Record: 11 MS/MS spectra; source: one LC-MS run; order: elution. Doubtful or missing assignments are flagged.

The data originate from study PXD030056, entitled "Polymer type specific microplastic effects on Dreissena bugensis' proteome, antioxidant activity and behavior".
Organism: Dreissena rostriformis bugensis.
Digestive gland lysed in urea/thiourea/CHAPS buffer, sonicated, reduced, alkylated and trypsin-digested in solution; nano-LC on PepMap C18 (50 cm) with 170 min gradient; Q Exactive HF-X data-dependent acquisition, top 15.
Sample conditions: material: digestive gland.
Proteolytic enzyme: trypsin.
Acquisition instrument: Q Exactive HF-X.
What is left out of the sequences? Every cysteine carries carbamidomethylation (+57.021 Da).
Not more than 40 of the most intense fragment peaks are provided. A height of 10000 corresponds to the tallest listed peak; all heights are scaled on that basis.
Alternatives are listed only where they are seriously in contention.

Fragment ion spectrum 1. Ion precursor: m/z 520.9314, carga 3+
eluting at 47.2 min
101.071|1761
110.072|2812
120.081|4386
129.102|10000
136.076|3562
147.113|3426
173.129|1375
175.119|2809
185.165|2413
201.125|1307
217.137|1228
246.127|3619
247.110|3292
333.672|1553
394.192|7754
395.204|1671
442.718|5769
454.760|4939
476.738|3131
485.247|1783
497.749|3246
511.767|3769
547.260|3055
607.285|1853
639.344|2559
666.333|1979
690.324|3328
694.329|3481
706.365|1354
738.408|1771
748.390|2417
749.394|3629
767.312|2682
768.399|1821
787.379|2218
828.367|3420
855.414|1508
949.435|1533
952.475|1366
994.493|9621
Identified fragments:
| m/z | ion |
|---|---|
| 147.113 | y1+ |
| 768.399 | y6+ |
| 547.260 | b4+ |
| 694.329 | b5+ |
| 129.102 | y1-H2O+ |
| 394.192 | y3-NH3+ |
| 666.333 | a5+ |
| 101.071 | imm Q |
| 120.081 | imm F |
| 136.076 | imm Y |
Peptide call: FRDQFVDKNYTK, 75% or anything else, 25%

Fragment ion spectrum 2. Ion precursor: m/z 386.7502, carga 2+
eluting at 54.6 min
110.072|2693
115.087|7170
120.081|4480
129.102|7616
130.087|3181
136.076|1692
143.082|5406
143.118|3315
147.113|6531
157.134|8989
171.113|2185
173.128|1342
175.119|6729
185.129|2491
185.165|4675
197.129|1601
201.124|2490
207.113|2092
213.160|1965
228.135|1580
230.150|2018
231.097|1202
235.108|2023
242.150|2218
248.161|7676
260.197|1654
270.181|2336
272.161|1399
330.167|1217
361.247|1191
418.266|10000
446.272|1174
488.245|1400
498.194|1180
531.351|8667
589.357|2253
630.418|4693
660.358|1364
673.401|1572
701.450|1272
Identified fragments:
| m/z | ion |
|---|---|
| 147.113 | y1+ |
| 248.161 | y2+ |
| 361.247 | y3+ |
| 418.266 | y4+ |
| 531.351 | y5+ |
| 630.418 | y6+ |
| 701.450 | y7+ |
| 143.082 | b2+ |
| 242.150 | b3+ |
| 129.102 | y1-H2O+ |
| 130.087 | y1-NH3+ |
| 230.150 | y2-H2O+ |
| 201.124 | y4-NH3++ |
| 115.087 | a2+ |
| 143.118 | int(AV-CO) |
| 171.113 | int(AV) |
| 185.165 | int(VI-CO) |
| 213.160 | int(VI) |
| 270.181 | int(VIG) |
| 272.161 | int(GLT) |
Peptide call: AAVIGLTK, 98%

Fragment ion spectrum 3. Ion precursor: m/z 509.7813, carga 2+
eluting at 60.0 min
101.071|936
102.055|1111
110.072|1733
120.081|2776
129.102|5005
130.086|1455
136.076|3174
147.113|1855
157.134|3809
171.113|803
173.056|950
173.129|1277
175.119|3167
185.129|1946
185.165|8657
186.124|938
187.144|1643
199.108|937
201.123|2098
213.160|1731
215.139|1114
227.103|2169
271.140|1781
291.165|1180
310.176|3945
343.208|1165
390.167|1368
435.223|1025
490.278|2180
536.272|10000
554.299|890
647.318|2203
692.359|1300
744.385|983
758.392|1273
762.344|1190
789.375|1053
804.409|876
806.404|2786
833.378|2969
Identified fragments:
| m/z | ion |
|---|---|
| 147.113 | y1+ |
| 310.176 | y2+ |
| 536.272 | y4+ |
| 692.359 | y6+ |
| 806.404 | y7+ |
| 213.160 | b2+ |
| 129.102 | y1-H2O+ |
| 130.086 | y1-NH3+ |
| 789.375 | y7-NH3+ |
| 185.165 | a2+ |
| 199.108 | int(PE-CO) |
| 227.103 | int(PE) |
| 271.140 | int(NGV) |
| 390.167 | int(PEY) |
| 102.055 | imm E |
| 136.076 | imm Y |
Peptide call: VINGVPEYK, 90%

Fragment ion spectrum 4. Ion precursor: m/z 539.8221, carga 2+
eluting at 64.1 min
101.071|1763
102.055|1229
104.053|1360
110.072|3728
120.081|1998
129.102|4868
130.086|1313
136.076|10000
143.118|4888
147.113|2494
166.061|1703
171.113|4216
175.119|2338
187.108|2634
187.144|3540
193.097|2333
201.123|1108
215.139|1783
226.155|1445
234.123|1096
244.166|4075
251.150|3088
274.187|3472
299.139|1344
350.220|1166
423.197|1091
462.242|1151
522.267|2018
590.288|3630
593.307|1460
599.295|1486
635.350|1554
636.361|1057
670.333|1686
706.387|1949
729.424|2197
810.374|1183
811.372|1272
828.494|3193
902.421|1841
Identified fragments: none
Peptide call: unassigned

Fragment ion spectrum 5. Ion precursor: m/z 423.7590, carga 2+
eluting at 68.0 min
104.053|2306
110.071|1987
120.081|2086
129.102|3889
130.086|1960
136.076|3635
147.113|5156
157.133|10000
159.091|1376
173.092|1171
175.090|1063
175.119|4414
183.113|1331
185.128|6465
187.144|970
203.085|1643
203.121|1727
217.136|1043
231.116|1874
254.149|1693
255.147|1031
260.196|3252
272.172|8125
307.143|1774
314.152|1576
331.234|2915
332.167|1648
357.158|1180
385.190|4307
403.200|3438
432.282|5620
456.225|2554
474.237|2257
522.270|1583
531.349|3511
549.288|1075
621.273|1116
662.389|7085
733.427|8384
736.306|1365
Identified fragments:
| m/z | ion |
|---|---|
| 147.113 | y1+ |
| 260.196 | y2+ |
| 331.234 | y3+ |
| 432.282 | y4+ |
| 531.349 | y5+ |
| 662.389 | y6+ |
| 733.427 | y7+ |
| 185.128 | b2+ |
| 129.102 | y1-H2O+ |
| 130.086 | y1-NH3+ |
| 157.133 | a2+ |
| 173.092 | int(TA) |
| 175.090 | int(AM-CO) |
| 203.085 | int(AM) |
| 203.121 | int(MV-CO) |
| 231.116 | int(MV) |
| 403.200 | int(AMVT) |
| 104.053 | imm M |
Peptide call: IAMVTAIK, 99%

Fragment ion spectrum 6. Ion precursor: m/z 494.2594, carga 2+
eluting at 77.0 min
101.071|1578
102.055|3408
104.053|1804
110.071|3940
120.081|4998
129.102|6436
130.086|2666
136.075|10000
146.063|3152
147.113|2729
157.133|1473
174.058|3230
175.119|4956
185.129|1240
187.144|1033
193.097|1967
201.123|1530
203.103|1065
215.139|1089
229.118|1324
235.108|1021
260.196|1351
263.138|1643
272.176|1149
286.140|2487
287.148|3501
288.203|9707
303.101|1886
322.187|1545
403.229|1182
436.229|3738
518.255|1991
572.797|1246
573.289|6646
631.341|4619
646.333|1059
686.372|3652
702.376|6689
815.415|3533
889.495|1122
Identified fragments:
| m/z | ion |
|---|---|
| 175.119 | y1+ |
| 288.203 | y2+ |
| 403.229 | y3+ |
| 518.255 | y4+ |
| 631.341 | y5+ |
| 702.376 | y6+ |
| 286.140 | b3+ |
Peptide call: GDIALDDIR, 98%

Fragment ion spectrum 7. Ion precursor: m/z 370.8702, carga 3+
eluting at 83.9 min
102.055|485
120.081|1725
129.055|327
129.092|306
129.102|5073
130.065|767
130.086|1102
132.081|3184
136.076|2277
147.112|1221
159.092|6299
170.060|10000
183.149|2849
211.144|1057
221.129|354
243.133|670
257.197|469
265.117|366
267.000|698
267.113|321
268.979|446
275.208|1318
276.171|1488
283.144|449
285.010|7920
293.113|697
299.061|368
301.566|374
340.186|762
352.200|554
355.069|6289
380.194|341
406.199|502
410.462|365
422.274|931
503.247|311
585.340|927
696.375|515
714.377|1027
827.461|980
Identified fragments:
| m/z | ion |
|---|---|
| 147.112 | y1+ |
| 275.208 | y2+ |
| 422.274 | y3+ |
| 585.340 | y4+ |
| 714.377 | y5+ |
| 827.461 | y6+ |
| 129.102 | y1-H2O+ |
| 130.086 | y1-NH3+ |
| 257.197 | y2-H2O+ |
| 696.375 | y5-H2O+ |
| 340.186 | int(PLE) |
| 406.199 | int(LEY) |
| 503.247 | int(PLEY) |
| 102.055 | imm E |
| 120.081 | imm F |
| 136.076 | imm Y |
| 159.092 | imm W |
Peptide call: WPLEYFKK, 99%

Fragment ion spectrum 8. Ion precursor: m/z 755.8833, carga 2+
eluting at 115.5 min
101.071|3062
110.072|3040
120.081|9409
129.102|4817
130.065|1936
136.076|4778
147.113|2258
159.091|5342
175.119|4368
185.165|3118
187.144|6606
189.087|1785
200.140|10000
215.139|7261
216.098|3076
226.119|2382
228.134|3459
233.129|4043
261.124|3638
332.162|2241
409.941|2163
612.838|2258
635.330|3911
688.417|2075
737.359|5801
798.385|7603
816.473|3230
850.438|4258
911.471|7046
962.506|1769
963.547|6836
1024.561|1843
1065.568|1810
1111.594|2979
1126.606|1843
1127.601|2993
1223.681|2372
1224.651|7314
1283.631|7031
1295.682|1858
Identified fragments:
| m/z | ion |
|---|---|
| 175.119 | y1+ |
| 635.330 | y5+ |
| 798.385 | y6+ |
| 911.471 | y7+ |
| 1024.561 | y8+ |
| 1111.594 | y9+ |
| 1283.631 | y11+ |
| 228.134 | b2+ |
| 200.140 | a2+ |
| 101.071 | imm Q |
| 120.081 | imm F |
| 136.076 | imm Y |
Peptide call: NLGDSLLYAQFNR, 98%

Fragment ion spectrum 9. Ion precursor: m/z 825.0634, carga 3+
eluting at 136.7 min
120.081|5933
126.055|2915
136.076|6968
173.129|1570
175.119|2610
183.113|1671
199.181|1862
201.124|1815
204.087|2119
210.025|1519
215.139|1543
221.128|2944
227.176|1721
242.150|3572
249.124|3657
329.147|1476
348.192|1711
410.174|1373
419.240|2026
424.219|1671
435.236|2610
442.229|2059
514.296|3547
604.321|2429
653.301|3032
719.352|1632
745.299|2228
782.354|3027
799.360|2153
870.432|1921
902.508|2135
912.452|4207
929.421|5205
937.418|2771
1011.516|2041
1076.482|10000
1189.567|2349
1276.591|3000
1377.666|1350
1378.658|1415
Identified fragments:
| m/z | ion |
|---|---|
| 799.360 | y6+ |
| 912.452 | y7+ |
| 1011.516 | y8+ |
| 937.418 | y15++ |
| 242.150 | b2+ |
| 782.354 | y6-NH3+ |
| 929.421 | b9-H2O+ |
| 136.076 | imm Y |
Peptide call: LQITGSMESICNQVIDTCLYK, 90%

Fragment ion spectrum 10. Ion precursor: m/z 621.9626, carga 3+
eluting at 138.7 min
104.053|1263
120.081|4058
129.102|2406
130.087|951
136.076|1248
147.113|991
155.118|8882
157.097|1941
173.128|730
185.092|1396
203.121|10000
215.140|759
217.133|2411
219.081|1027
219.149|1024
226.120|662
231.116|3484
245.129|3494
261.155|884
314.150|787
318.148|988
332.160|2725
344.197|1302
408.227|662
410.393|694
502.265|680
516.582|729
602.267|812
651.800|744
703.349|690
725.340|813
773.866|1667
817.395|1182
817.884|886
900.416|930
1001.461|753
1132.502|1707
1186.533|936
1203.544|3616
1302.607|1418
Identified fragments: none
Peptide call: unknown

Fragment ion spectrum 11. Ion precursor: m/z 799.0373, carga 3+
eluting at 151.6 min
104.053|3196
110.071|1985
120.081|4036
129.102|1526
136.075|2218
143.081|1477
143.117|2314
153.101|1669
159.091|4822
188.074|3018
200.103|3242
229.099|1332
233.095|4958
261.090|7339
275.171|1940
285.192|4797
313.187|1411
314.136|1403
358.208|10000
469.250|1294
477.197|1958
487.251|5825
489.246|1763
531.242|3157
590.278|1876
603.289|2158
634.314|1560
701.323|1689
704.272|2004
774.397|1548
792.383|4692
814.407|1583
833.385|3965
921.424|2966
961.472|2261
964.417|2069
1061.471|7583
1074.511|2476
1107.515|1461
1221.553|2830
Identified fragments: none
Peptide call: no peptide assigned